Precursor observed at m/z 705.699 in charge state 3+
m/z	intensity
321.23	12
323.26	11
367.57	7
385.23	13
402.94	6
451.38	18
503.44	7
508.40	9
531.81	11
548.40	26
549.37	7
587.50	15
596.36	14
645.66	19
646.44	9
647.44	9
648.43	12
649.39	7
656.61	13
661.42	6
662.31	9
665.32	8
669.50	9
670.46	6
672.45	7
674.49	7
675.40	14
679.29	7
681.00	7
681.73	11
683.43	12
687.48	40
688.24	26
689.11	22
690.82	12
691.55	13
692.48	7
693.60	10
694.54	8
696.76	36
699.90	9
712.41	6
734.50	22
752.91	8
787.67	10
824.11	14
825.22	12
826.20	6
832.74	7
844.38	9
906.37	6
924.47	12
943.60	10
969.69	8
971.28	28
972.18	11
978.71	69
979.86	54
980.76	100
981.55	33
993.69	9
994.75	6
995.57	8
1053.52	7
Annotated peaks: 451.38 is y3, 712.41 is y5, 924.47 is y7, 1053.52 is y8, 656.61 is y10++, 734.50 is y11++, 648.43 is b3, 402.94 is b4++, 531.81 is b6++, 596.36 is b7++, 752.91 is b10++, 971.28 is b13++, 587.50 is b7-H2O++, 693.60 is b9-H2O++, 824.11 is b11-H2O++, 699.90 is prec-H2O+++
Best match: (+304.21)-LTEREEEVITC(+57.02)FER [99%]
Modifications: a TMTpro tag on the N-terminus and carbamidomethylation on C11
Molecular formula: C84[13C]7H148N22[15N]2O31S
Calculated monoisotopic mass: 2114.0639 Da
Cleavages seen: 8 of 13
Protein: Tetratricopeptide repeat protein 7A (TTC7A, Q9ULT0)
Residues: 189-202
Precursor neutral mass: 2114.075 Da
Order not shown by the fragments: L1-E3, V8-I9, F12-E13

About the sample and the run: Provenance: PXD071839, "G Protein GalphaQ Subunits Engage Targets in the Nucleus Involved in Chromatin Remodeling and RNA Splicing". The sample derives from Homo sapiens. Sample conditions: strain: HEK293A; material: cells; extract: streptavidin pulldown of biotinylated proteins; multiplexed conditions: Galphaq(Q209L)-TurboID, Galphaq(wild type)-TurboID, TurboID-CaaX control. The peptides come from proteins digested with trypsin. Instrument = Orbitrap Fusion; fragmentation = CID. The fragment scans are low resolution (about ±0.5 m/z).